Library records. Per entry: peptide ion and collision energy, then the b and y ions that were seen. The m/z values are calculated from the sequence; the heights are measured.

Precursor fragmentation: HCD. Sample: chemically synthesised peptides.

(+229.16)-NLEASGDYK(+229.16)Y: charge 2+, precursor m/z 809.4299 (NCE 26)
[344.213 260](b1) [457.297 230](b2) [539.339 120](y2)
[586.340 450](b3) [657.377 260](b4) [702.402 999](y3)
[718.893 719](b9 2+) [744.409 150](b5) [801.430 430](b6)
[817.429 50](y4) [874.451 160](y5) [916.457 929](b7)
[961.483 300](y6) [1032.520 420](y7) [1079.521 100](b8)
[1161.562 300](y8) [1274.647 210](y9)

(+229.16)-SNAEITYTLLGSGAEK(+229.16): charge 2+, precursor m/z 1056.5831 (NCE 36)
[317.202 130](b1) [376.276 579](y1) [431.245 220](b2)
[502.282 220](b3) [505.318 180](y2) [576.355 90](y3)
[631.325 999](b4) [633.377 260](y4) [634.358 30](y10 2+)
[720.409 230](y5) [744.409 579](b5) [777.430 739](y6)
[845.457 400](b6) [890.514 420](y7) [1003.599 240](y8)
[1008.520 290](b7) [1104.646 260](y9) [1109.568 330](b8)
[1222.652 230](b9) [1267.710 220](y10) [1335.736 210](b10)
[1368.757 310](y11) [1392.757 100](b11) [1481.841 140](y12)

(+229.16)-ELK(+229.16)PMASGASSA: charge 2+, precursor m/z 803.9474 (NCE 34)
[177.087 110](y2) [264.119 70](y3) [359.213 290](b1)
[472.297 170](b2) [479.210 30](y6) [550.247 20](y7)
[564.846 460](b6 2+) [608.362 410](b7 2+) [636.873 869](b8 2+)
[672.391 999](b9 2+) [715.908 829](b10 2+) [759.424 300](b11 2+)
[778.340 190](y9) [829.555 320](b3) [926.608 20](b4)
[1057.648 50](b5) [1128.685 50](b6) [1135.598 60](y10)
[1215.717 30](b7) [1248.682 60](y11) [1272.739 40](b8)
[1343.776 30](b9)

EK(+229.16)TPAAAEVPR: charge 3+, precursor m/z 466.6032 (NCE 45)
[175.119 609](y1) [186.124 40](y3 2+) [272.172 490](y2)
[343.208 80](b4 2+) [371.240 400](y3) [487.308 999](b2)
[500.283 200](y4) [571.320 350](y5) [588.355 200](b3)
[642.357 509](y6) [713.394 430](y7) [810.447 150](y8)

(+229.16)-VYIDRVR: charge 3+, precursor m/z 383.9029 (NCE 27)
[175.119 410](y1) [215.648 999](y3 2+) [274.187 180](y2)
[329.239 450](b1) [411.235 260](y6 2+) [430.288 70](y3)
[438.761 649](b5 2+) [488.295 140](b6 2+) [492.302 889](b2)
[605.386 110](b3) [720.413 440](b4)

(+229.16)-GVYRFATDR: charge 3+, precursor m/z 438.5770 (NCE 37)
[175.119 999](y1) [287.192 170](b1) [290.146 80](y2)
[353.216 250](b4 2+) [386.260 569](b2) [391.194 180](y3)
[426.750 50](b5 2+) [462.231 360](y4) [464.735 70](y7 2+)
[512.792 60](b7 2+) [514.270 40](y8 2+) [549.323 280](b3)
[570.306 480](b8 2+) [609.299 599](y5)